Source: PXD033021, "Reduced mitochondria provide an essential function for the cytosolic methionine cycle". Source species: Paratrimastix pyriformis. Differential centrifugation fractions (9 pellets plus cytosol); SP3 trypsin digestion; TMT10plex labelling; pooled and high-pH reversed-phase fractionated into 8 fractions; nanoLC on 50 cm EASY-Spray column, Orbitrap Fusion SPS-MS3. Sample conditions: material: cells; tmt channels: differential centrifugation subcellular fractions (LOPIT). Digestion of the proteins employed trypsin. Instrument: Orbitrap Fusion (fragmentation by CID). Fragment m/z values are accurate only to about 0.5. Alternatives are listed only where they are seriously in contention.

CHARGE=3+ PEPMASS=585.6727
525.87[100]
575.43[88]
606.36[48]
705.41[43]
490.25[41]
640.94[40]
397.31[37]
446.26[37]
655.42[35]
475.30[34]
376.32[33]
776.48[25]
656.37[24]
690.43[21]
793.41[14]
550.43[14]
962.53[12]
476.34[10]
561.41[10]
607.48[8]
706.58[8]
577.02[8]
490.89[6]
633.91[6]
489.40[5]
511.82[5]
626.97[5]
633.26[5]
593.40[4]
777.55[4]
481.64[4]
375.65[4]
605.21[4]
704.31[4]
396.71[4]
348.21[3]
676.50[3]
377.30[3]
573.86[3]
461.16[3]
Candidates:
* [+229.1629]-TDPIHWAVMVK[+229.1629] 99%
Calculated mass: 1753.9955 Da | Precursor mass error: +0.4 ppm | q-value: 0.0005 | Organism: Paratrimastix pyriformis | Precursor neutral mass: 1753.996 Da | Residues the ladder does not order: T1-D2, P3-I4
Identified fragments:
525.87[100] [b7 2+]
575.43[88] [b8 2+]
606.36[48] [y3]
705.41[43] [y4]
490.25[41] [b6 2+]
640.94[40] [b9 2+]
397.31[37] [b5 2+]
446.26[37] [b2]
655.42[35] [y9 2+]
475.30[34] [y2]
376.32[33] [y1]
776.48[25] [y5]
656.37[24] [unknown]
690.43[21] [b10 2+]
793.41[14] [b5]
550.43[14] [y7 2+]
962.53[12] [y6]
476.34[10] [y2 isotope]
561.41[10] [unknown]
607.48[8] [y3 isotope]
706.58[8] [y4 isotope]
577.02[8] [unknown]
490.89[6] [unknown]
633.91[6] [unknown]
489.40[5] [unknown]
511.82[5] [unknown]
626.97[5] [unknown]
633.26[5] [unknown]
593.40[4] [unknown]
777.55[4] [y5 isotope]
481.64[4] [unknown]
375.65[4] [unknown]
605.21[4] [unknown]
704.31[4] [unknown]
396.71[4] [unknown]
348.21[3] [unknown]
676.50[3] [unknown]
377.30[3] [y1 isotope]
573.86[3] [unknown]
461.16[3] [unknown]